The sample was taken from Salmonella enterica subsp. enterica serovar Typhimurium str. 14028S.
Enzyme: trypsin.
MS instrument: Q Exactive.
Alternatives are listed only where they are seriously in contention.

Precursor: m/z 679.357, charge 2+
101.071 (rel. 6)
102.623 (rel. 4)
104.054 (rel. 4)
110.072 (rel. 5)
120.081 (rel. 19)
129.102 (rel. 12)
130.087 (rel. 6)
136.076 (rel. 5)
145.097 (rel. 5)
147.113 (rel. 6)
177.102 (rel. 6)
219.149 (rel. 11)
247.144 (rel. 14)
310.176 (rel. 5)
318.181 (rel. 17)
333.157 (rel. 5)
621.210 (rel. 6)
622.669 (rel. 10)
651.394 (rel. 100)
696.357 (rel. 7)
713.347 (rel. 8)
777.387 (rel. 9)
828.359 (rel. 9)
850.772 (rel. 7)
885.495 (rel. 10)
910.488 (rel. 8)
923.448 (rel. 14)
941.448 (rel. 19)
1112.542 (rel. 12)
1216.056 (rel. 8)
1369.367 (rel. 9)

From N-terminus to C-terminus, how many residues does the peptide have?
It contains 13 residues.

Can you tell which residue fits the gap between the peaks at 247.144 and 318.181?
The difference is 71.037, which corresponds to alanine (A), residue mass 71.037.

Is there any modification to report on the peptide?
No modifications to list.

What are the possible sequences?
VFAVIDASGTYSK
Assignment confidence: 99%

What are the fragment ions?
120.08  Imm-F
129.10  y_1-18
130.09  y_1-17
136.08  Imm-Y
147.11  y_1
219.15  a_2
247.14  b_2
318.18  b_3
713.35  y_7
923.45  y_9-18
941.45  y_9